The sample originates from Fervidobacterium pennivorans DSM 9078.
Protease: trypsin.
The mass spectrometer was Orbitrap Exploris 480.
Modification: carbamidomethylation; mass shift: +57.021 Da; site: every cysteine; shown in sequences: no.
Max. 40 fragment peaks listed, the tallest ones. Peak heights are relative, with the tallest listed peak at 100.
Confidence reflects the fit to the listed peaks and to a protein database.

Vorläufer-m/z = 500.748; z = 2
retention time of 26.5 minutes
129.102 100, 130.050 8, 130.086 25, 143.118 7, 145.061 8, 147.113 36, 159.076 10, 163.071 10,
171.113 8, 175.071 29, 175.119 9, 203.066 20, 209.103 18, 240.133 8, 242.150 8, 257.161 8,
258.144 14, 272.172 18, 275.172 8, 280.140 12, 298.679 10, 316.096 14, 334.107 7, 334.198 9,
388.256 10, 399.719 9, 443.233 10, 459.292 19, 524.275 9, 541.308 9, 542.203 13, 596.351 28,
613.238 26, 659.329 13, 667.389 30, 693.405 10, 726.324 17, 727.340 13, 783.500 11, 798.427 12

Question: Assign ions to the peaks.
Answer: 147.11: y1+, 275.17: y2+, 388.26: y3+, 459.29: y4+, 596.35: y5+, 298.68: y5++, 667.39: y6+, 334.20: y6++, 798.43: y7+, 399.72: y7++, 443.23: y8++, 203.07: b2+, 334.11: b3+, 542.20: b5+, 613.24: b6+, 726.32: b7+, 129.10: y1-H2O+, 130.09: y1-NH3+, 257.16: y2-H2O+, 258.14: y2-NH3+, 316.10: b3-H2O+, 175.07: a2+, 209.10: internal-AH, 242.15: internal-LQ, 280.14: internal-AHA

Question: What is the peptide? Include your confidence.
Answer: DSMAHALQK - 0.99

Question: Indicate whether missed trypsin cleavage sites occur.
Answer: None were missed.

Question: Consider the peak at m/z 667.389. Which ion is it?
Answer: m/z 667.389 is identified as y6+, representing the last 6 residues (AHALQK), charge 1+.